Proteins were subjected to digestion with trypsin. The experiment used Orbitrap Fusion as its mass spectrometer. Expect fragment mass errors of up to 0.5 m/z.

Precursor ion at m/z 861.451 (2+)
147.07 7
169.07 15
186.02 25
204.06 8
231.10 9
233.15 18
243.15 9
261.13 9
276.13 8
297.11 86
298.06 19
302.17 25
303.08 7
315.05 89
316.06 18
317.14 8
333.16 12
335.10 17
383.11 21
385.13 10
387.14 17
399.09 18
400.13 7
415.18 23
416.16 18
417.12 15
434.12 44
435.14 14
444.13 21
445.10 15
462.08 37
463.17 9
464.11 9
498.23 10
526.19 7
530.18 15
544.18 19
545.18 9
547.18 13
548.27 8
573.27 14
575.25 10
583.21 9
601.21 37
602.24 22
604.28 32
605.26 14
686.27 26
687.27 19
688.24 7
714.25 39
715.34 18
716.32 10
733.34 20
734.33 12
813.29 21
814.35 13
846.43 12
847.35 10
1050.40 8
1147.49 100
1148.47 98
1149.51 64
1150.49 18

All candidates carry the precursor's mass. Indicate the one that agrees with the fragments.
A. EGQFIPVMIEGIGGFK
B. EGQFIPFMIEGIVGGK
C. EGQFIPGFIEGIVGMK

C, EGQFIPGFIEGIVGMK. Looking at matched b and y ions, we get 7 for A, 11 for B and 13 for C.

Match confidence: 99%
Annotation:
mz,ion
147.07,y1
169.07,b2-H2O
297.11,b3-H2O
315.05,b3
335.10,y3
434.12,y4
435.14,y4 iso1
444.13,b4-H2O
462.08,b4
463.17,b4 iso1
526.19,y10^2
530.18,y5-NH3
547.18,y5 or a5
575.25,b5
604.28,y6
605.26,y6 iso1
733.34,y7
734.33,y7 iso1
846.43,y8
1050.40,y10
1147.49,y11